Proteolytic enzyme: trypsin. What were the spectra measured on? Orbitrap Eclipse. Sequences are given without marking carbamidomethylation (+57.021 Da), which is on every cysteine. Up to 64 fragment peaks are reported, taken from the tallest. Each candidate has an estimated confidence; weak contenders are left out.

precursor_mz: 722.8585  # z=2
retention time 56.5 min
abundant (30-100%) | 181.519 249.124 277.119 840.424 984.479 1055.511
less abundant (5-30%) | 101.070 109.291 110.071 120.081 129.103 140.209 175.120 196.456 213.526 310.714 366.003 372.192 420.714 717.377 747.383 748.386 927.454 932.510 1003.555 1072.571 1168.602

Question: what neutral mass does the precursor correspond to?
1443.702 Da, the result of (m/z minus 1.00728) times 2.

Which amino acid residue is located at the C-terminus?
R, that is, arginine.

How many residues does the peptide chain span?
Its length is 14 residues.

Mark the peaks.
175.12	y1 +R
372.19	y7++
840.42	y8 +P
420.71	y8++
927.45	y9 +S
984.48	y10 +G
1055.51	y11 +A
1168.60	y12 +L
277.12	b2 +EF
249.12	a2
120.08	Imm-F

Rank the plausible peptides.
EFLAGSPPDAVGER, 99%

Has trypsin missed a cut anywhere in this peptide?
Zero.

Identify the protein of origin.
Uncharacterized protein (TGME49_299250, A0A125YUL4), residues 390 to 403.

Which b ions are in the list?
b2.